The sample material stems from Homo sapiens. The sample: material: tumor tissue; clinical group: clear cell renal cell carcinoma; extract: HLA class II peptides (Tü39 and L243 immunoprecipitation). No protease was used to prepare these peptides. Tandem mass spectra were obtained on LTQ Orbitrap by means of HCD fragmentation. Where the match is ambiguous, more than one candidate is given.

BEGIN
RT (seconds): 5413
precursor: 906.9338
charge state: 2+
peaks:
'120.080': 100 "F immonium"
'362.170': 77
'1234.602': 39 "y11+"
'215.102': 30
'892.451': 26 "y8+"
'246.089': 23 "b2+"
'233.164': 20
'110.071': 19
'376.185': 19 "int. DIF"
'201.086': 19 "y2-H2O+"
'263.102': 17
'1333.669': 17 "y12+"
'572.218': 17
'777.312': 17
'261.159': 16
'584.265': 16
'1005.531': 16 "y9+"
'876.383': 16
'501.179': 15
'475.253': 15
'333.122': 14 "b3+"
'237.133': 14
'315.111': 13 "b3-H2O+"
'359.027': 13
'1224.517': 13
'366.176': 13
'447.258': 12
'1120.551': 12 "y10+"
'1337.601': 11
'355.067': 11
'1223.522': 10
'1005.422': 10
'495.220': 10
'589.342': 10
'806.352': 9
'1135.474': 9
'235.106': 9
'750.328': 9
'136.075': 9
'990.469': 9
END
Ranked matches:
- MNSFVNDIFERIAGEA	0.90
Formula: C79H121N21O26S
Calculated mass: 1811.8512 Da
Share of listed intensity explained: 39%
Bond coverage: 7 of 15
Precursor neutral mass: 1811.853 Da
Residues the ladder does not order: M1-N2, F9-A16
Likely also present: VDFLIAEYFEHVEEA, charge 2, m/z 905.93; its peaks: 215.102 -> b2+, 362.170 -> b3+, 475.253 -> b4+, 584.265 -> y5+, 1223.522 -> y10+